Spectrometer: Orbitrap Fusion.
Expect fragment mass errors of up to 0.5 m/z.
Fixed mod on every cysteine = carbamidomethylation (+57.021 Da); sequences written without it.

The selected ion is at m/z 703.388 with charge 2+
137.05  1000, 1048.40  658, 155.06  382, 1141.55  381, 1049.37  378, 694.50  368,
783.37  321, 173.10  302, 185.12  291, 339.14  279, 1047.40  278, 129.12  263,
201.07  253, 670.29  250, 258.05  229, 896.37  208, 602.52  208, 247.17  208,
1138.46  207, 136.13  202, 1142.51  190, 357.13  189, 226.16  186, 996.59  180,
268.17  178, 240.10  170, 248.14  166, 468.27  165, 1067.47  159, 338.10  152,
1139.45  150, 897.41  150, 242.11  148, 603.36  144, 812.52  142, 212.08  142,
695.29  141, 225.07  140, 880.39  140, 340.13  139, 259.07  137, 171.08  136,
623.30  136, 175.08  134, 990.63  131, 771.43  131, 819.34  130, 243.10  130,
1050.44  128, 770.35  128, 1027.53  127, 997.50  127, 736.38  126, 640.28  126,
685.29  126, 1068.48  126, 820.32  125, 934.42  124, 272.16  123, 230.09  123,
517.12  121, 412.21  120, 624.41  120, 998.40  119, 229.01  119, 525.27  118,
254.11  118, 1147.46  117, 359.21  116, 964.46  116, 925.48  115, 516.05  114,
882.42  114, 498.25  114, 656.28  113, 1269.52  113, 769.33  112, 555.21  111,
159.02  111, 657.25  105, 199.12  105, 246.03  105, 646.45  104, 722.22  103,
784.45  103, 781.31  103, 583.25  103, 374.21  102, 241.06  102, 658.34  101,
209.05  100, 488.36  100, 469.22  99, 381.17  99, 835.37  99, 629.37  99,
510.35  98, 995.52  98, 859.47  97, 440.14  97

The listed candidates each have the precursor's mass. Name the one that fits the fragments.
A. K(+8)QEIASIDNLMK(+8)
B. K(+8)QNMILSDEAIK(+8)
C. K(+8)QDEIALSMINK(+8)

Option B. Counting the matched b and y ions gives 3 for A, 17 for B and 6 for C.

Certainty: very strong, 99%
Peak annotations: y1-H2O (137.05) | y1 (155.06) | b2-H2O (247.17) | y2 (268.17) | y3 (339.14) | y4 (468.27) | b4 (510.35) | y5 (583.25) | b5 (623.30) | y6 (670.29) | p-H2O++ (694.50) | b6 (736.38) | y7 (783.37) | y7 isotope (784.45) | y8 (896.37) | y8 isotope (897.41) | y9 (1027.53) | b9 (1067.47) | b9 isotope (1068.48) | b10 (1138.46) | b10 isotope (1139.45) | y10 (1141.55) | y10 isotope (1142.51) | y11 (1269.52)